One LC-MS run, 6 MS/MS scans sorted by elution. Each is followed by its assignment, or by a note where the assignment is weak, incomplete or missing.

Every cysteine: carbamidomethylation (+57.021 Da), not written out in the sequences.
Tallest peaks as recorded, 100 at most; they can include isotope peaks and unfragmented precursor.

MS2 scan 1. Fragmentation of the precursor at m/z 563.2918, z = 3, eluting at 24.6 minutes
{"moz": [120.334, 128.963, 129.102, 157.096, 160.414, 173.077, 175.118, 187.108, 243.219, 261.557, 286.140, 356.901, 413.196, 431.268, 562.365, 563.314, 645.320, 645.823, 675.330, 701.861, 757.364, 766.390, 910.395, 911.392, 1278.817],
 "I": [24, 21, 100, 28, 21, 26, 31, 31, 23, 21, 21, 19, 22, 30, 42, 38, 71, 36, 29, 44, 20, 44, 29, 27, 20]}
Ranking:
  GVELASEQAKEN[Deamidated]GAKR [90%]
Modified residues: deamidation on N12 | Precursor mass error: -0.1 ppm | Backbone bonds with an ion: 6 of 15 | Organism: Bacillus atrophaeus | Measured neutral mass: 1686.854 Da | Residues the ladder does not order: G1-V2, A5-K10, E11-N12, G13-K15
Peaks accounted for: a2 = 129.102, y12(2+) = 645.320, y13(2+) = 701.861, y14(2+) = 766.390, y12(2+)+i = 645.823, y1 = 175.118, y4 = 431.268, y6 = 675.330, b2 = 157.096, b3 = 286.140, b15(2+) = 757.364

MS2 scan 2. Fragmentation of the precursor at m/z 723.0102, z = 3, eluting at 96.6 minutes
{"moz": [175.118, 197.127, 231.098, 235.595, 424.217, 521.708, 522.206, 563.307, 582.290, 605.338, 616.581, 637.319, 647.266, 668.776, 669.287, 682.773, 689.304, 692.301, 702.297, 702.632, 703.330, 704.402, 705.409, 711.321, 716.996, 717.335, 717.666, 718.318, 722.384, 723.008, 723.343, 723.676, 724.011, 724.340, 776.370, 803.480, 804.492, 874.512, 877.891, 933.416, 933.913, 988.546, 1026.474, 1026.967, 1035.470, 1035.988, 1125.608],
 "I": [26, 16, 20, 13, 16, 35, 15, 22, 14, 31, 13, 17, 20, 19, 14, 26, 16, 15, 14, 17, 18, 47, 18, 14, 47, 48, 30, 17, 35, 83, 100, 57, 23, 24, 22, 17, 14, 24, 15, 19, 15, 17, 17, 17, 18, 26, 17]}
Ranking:
  PSVESFELDHNAVVAPYVR with a calcium ion in place of two protons (+37.947 Da) (unlocalised) [40%]
Measured neutral mass: 2166.009 Da
Peaks accounted for: p(3+)+i = 723.343, p(3+) = 723.008, p(3+)+2i = 723.676, p-H2O(3+)+i = 717.335, y6 = 704.402, p-H2O(3+) = 716.996, y5 = 605.338, p-H2O(3+)+2i = 717.666, b12(2+) = 682.773, y1 = 175.118, y8 = 874.512, p(3+)+3i = 724.011, y10(2+) = 563.307, b11(2+) = 647.266, y16-H2O(2+) = 933.416, y6+i = 705.409, y18(2+) = 1035.470, y18-H2O(2+)+i = 1026.967, y9 = 988.546, y7 = 803.480, y18-H2O(2+) = 1026.474, y10 = 1125.608, y16-H2O(2+)+i = 933.913

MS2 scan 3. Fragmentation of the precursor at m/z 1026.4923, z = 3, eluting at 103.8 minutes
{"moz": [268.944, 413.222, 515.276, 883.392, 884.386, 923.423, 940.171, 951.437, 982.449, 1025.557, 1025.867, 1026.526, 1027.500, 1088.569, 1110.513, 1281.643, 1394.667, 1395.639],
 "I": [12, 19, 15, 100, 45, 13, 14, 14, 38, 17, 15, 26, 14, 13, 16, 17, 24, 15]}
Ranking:
  QLM[Oxidation]DEYDRTLSSIIGVQQVPEEDTHR via the M+2 peak [25%]
  Q[Deamidated]LM[Oxidation]DEYDRTLSSIIGVQQVPEEDTHR via the M+1 peak [15%]
  QLM[Oxidation]DEYDRTLSSIIGVQ[Deamidated]QVPEEDTHR via the M+1 peak [15%]
The 1 Da shift has two readings: isotope or deamidation.
Measured neutral mass: 3076.455 Da (M+2 peak)
Peaks accounted for for the leading candidate: y7 = 883.392, y8 = 982.449, y12 = 1394.667, y3 = 413.222, y9 = 1110.513

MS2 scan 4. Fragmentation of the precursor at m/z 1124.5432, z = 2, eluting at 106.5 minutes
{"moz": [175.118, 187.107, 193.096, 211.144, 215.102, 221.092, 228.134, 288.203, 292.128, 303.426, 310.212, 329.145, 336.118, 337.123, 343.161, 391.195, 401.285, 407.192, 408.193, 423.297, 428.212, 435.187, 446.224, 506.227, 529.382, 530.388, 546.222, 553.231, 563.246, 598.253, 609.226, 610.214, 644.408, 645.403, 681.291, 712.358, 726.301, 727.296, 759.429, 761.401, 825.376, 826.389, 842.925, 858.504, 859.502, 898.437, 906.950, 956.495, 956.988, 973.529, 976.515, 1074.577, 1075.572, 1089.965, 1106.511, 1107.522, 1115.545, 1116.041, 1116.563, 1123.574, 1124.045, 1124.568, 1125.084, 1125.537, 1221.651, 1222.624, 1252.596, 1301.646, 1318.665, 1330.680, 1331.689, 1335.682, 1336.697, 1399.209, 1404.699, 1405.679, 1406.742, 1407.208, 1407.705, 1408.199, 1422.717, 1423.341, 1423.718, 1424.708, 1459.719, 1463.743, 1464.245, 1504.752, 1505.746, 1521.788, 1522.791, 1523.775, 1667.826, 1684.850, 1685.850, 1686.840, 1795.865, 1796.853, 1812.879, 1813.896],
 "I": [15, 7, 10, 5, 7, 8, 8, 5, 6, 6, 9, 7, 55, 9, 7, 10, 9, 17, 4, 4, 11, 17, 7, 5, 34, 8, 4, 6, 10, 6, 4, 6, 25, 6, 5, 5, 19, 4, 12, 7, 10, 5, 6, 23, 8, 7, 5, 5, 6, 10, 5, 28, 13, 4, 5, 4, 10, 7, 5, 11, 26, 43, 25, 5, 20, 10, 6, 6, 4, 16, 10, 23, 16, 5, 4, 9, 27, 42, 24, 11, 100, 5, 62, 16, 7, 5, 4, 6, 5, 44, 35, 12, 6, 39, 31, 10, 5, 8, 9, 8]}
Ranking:
  GYDVQYVSNFTDVDDKLIR via the M+1 peak [90%]
Modified residues: none | Backbone bonds with an ion: 17 of 18 | Organism: Bacillus atrophaeus | Measured neutral mass: 2247.072 Da (M+1 peak) | Residues the ladder does not order: G1-Y2
Peaks accounted for: y12 = 1422.717, y12+i = 1423.718, b3 = 336.118, y13 = 1521.788, y14 = 1684.850, y13+i = 1522.791, y4 = 529.382, y14+i = 1685.850, y9 = 1074.577, p(2+) = 1124.045, y5 = 644.408, y11 = 1335.682, y7 = 858.504, y10 = 1221.651, b6 = 726.301, b4 = 435.187, a4 = 407.192, y11+i = 1336.697, y1 = 175.118, y9+i = 1075.572, y6 = 759.429, b5 = 563.246, y8 = 973.529, b7 = 825.376, y14+2i = 1686.840, a2 = 193.096, p-NH3(2+) = 1115.545, int. VQY = 391.195, y12-NH3 = 1405.679, b3+i = 337.123, y3 = 401.285, y7+i = 859.502, y4+i = 530.388, b2 = 221.092, int. VQ = 228.134, y15-NH3+i = 1796.853, int. DVQ = 343.161, y15-NH3(2+) = 898.437, y13(2+) = 761.401, int. DV = 215.102, int. VS = 187.107, p-NH3(2+)+i = 1116.041, y13-NH3 = 1504.752, y14-NH3 = 1667.826, y14(2+) = 842.925, int. QY = 292.128, y13-NH3+i = 1505.746, y15-NH3 = 1795.865, y15(2+) = 906.950, int. YDVQ = 506.227, y16(2+) = 956.495, y2 = 288.203, b5-NH3 = 546.222, a4+i = 408.193, y11-NH3 = 1318.665, y12-H2O = 1404.699

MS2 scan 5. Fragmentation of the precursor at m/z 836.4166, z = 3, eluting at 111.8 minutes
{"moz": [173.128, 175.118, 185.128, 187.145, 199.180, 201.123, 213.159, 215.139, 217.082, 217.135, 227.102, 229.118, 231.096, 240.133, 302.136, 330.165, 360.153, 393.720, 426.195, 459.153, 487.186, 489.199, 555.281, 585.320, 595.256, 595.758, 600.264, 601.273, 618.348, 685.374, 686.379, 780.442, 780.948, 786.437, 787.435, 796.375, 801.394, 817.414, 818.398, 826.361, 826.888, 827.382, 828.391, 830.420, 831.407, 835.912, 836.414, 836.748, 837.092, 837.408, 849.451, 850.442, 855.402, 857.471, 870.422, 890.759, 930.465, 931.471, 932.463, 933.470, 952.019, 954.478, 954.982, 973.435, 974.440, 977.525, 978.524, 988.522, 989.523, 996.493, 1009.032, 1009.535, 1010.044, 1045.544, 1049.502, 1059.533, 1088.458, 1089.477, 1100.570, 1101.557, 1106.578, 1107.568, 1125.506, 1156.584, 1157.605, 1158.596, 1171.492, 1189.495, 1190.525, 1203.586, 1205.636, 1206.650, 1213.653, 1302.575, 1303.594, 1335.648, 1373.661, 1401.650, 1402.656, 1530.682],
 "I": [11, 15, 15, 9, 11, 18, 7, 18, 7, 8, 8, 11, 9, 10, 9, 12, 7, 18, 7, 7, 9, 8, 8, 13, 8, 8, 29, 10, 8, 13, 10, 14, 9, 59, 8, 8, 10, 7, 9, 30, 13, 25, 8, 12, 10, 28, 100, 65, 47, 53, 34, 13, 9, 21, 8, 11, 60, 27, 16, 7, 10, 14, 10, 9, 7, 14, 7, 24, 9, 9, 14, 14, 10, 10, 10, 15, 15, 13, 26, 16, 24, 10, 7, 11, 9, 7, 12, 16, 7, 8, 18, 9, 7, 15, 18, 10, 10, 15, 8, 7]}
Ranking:
  M[Oxidation]LED[Dehydrated]LPEFDTLVEKGEFQQIK [80%]
  M[Oxidation]LE[Dehydrated]DLPEFDTLVEKGEFQQIK [5%]
Localization is not certain.
Organism: Bacillus atrophaeus | Measured neutral mass: 2506.228 Da
Peaks accounted for for the leading candidate: p(3+) = 836.414, p(3+)+i = 836.748, y7 = 849.451, b7 = 826.361, b5 = 600.264, y9 = 1106.578, y10 = 1205.636, b10 = 1189.495, b11 = 1302.575, b12 = 1401.650, b9 = 1088.458, y18(2+) = 1059.533, y8 = 977.525, y16(2+) = 954.478, int. DTL = 330.165, b10-H2O = 1171.492, p-H2O(3+) = 830.420, y16(2+)+i = 954.982, a12 = 1373.661, y10+i = 1206.650, b4 = 487.186, b8 = 973.435, b12+i = 1402.656, b13 = 1530.682, b8+i = 974.440, y8+i = 978.524, b10-CH4SO = 1125.506

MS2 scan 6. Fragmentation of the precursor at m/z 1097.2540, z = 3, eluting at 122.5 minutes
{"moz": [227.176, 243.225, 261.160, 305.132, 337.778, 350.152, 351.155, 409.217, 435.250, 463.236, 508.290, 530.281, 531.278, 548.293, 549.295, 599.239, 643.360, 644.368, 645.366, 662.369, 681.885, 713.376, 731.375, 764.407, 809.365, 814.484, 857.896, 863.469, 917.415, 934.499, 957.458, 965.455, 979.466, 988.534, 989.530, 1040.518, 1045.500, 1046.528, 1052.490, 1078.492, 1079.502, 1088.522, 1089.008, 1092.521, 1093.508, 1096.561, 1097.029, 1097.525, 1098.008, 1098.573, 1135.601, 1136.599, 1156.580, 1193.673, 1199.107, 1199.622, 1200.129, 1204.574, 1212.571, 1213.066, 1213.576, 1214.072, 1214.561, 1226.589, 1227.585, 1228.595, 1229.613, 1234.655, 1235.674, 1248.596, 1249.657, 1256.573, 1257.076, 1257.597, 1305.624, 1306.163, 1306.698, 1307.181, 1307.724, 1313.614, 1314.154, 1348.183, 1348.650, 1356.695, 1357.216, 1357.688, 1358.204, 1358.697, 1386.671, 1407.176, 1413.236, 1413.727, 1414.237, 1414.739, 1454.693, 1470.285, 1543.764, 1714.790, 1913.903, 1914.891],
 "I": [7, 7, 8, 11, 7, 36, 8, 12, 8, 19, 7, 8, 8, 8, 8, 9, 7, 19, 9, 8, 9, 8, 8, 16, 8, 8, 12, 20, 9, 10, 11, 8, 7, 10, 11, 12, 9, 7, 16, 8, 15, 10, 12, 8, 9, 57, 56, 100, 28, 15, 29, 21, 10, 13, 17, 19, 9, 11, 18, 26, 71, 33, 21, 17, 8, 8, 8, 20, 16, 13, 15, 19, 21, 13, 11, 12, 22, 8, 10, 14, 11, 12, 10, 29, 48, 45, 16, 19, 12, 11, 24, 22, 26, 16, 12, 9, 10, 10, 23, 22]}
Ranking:
  FAMLLTDVSDIVKDTEFKVFSSAVANGGVVK via the M+2 peak [90%]
Modified residues: none | Backbone bonds with an ion: 12 of 30 | Organism: Bacillus atrophaeus | Measured neutral mass: 3288.740 Da (M+2 peak) | Residues the ladder does not order: F1-M3, D7-V8, S9-D10, I11-F17, A23-V24, A25-K31
Peaks accounted for: b3 = 350.152, y26(2+) = 1356.695, y12 = 1135.601, y27(2+)+2i = 1414.237, y27(2+) = 1413.236, y27(2+)+i = 1413.727, y12+i = 1136.599, y13 = 1234.655, b4 = 463.236, y7 = 644.368, y23(2+) = 1199.107, y27(2+)+3i = 1414.739, y25(2+) = 1306.163, y26-NH3(2+) = 1348.183, b24-NH3(2+) = 1314.154, y11+i = 989.530, y11 = 988.534, y14(2+) = 681.885, b10 = 1093.508, y7+i = 645.366, y9 = 814.484, b3+i = 351.155

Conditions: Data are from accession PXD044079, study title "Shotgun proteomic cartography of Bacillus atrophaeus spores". The sample analysed here came from Bacillus atrophaeus ATCC 9372. Sample details: strain: ATCC 9372; material: spores; extract: SDS-PAGE single band, trypsin digest. enzyme=trypsin. Mass spectrometer used: Q Exactive HF.